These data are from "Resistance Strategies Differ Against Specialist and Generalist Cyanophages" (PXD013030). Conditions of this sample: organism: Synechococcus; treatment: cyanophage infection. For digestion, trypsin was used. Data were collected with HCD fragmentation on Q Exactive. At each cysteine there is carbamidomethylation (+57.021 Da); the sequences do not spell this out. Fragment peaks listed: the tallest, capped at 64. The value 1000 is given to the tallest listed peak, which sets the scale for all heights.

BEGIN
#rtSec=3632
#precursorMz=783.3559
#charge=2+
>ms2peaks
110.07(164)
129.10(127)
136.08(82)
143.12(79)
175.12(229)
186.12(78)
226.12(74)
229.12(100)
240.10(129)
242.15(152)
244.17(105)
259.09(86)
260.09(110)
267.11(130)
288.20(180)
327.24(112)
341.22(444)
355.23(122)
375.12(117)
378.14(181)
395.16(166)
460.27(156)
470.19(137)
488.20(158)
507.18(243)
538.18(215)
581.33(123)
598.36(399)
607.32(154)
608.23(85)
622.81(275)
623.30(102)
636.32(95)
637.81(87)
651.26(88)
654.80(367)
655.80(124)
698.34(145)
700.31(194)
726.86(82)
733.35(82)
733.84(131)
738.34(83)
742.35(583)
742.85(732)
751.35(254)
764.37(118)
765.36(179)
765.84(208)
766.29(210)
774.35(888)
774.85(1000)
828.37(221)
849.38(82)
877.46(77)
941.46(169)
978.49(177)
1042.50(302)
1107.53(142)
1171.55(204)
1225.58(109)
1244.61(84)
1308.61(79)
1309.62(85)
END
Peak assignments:
| m/z | ion |
|---|---|
| 175.12 | y1+ +R |
| 700.31 | y5+ |
| 828.37 | y6+ +Q |
| 941.46 | y7+ +L |
| 1042.50 | y8+ +T |
| 1171.55 | y9+ +E |
| 1308.61 | y10+ +H |
| 654.80 | y10++ |
| 395.16 | b3+ +QEH |
| 738.34 | b6+ +ETL |
| 764.37 | y6-CH4SO+ |
| 877.46 | y7-CH4SO+ |
| 1244.61 | y10-CH4SO+ |
| 622.81 | y10-CH4SO++ |
| 240.10 | b2-H2O+ |
| 378.14 | b3-NH3+ |
| 507.18 | b4-NH3+ |
| 608.23 | b5-NH3+ |
| 849.38 | b7-NH3+ |
| 751.35 | precursor-CH4SO++ |
| 774.35 | precursor-H2O++ |
| 774.85 | precursor-NH3++ |
| 110.07 | imm(H) |
| 136.08 | imm(Y) |
| 1309.62 | y10+ 13C |
Sequences that fit:
#1 QEHETLQSQYM(ox)R - 0.99
Molecular formula: C64H100N20O24S
Calculated monoisotopic mass: 1564.6940 Da
Bonds covered: 7 of 11
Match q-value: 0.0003